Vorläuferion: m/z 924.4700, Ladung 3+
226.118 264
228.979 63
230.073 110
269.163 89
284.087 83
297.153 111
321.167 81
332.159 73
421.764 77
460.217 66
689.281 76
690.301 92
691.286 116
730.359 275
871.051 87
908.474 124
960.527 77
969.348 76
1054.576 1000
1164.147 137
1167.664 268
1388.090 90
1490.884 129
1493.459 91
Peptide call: AGPAYMDFDAAGNPILIPVKPEDLEK
Probability correct: 0.90
Also possible: nothing close
Modified residues: none
Elemental formula: C126H195N29O39S
Mass error: -0.2 ppm
Bonds covered: 7 of 25
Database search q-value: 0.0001
Precursor neutral mass: 2770.388 Da
Peaks accounted for: y9 1054.576, y6 730.359, y10 1167.664, b3 226.118, y13 1490.884, b4 297.153, int. PAY 332.159, b5 460.217

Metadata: Sample source (organism): Toxoplasma gondii GT1. The protein sample was treated with trypsin for digestion. The spectra were recorded on Q Exactive Plus.